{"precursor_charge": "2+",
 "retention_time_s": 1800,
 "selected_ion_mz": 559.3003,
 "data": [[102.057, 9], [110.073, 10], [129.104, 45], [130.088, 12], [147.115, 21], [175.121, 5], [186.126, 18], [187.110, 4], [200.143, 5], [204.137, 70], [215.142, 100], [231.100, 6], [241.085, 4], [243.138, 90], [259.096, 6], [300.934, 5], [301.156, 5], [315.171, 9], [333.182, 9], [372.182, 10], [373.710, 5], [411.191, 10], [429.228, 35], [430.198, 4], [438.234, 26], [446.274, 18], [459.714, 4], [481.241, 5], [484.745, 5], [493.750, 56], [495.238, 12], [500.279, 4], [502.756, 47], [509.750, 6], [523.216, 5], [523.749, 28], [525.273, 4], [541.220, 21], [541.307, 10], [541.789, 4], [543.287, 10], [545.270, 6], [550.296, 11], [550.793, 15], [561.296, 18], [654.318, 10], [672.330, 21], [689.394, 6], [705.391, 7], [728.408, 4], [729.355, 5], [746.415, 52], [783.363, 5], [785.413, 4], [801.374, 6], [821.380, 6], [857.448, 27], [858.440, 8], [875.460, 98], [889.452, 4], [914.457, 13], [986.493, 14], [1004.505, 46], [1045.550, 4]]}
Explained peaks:
ion	m/z
immonium E	102.057
y(1)-H2O	129.104
y(1)-NH3	130.088
y(1)	147.115
y(2)-H2O	186.126
y(2)-NH3	187.110
y(2)	204.137
a(2)	215.142
EE-CO internal	231.100
EE-H2O internal	241.085
b(2)	243.138
EE internal	259.096
GKD internal	301.156
y(3)-H2O	315.171
y(3)	333.182
b(3)	372.182
y(7)++	373.710
b(4)-H2O	411.191
y(8)-H2O++	429.228
EGKD internal	430.198
y(8)++	438.234
y(9)-H2O++	493.750
y(9)++	502.756
y(5)-H2O	543.287
p-H2O++	550.296
y(5)	561.296
b(6)-H2O	654.318
b(6)	672.330
y(6)	689.394
y(7)-H2O	728.408
y(7)	746.415
b(7)	785.413
y(8)-H2O	857.448
y(8)-NH3	858.440
y(8)	875.460
b(8)	914.457
y(9)-H2O	986.493
y(9)	1004.505
Putative IDs:
1) IEEGKDLEGK | 99%
PTMs: none | Monoisotopic mass: 1116.5663 Da | Error: +17.7 ppm | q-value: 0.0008 | Neutral mass: 1116.586 Da | Residues whose order the peaks leave open: none

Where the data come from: The sample: material: bacterial cells; medium: meat simulation medium; time: exponential growth phase. Proteins were subjected to digestion with trypsin. Acquisition: HCD on Q Exactive HF-X.